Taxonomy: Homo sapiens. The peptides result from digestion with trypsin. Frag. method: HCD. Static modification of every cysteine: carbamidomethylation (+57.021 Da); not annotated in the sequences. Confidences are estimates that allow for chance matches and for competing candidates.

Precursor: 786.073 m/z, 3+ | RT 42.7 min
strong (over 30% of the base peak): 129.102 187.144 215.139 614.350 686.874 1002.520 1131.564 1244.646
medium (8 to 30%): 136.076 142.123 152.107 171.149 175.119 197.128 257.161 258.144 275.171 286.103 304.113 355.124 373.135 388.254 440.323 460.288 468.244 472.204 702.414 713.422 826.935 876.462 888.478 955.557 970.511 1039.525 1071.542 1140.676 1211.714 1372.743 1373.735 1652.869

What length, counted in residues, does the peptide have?
A total of 21 residues.

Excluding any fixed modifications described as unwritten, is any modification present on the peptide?
None.

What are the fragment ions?
y2 (275.17) | y3 (388.25) | y5 (614.35) | y6 (713.42) | y8 (955.56) | y10 (1140.68) | y11 (1211.71) | y14 (1652.87) | y14++ (826.94) | y15++ (876.46) | y17++ (970.51) | y19++ (1071.54) | b2 (215.14) | y1-H2O (129.10) | y2-H2O (257.16) | y2-NH3 (258.14) | b2-H2O (197.13) | a2 (187.14) | int. TSD-H2O (286.10) | int. TSD (304.11) | int. PELQ (468.24) | Y immonium (136.08)

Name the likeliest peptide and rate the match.
LTSDSTVYDYAGKNKVPELQK
ID confidence: 0.99

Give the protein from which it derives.
Cytochrome c oxidase subunit 7A2-like, mitochondrial (COX7A2L, O14548), residues 45 to 65.

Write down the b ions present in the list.
b2.

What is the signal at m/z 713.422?
The annotation at m/z 713.422 is y6, which stands for the last 6 residues (VPELQK), charge 1+.

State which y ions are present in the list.
y2, y3, y5, y6, y8, y10, y11, y14, y15, y17 and y19.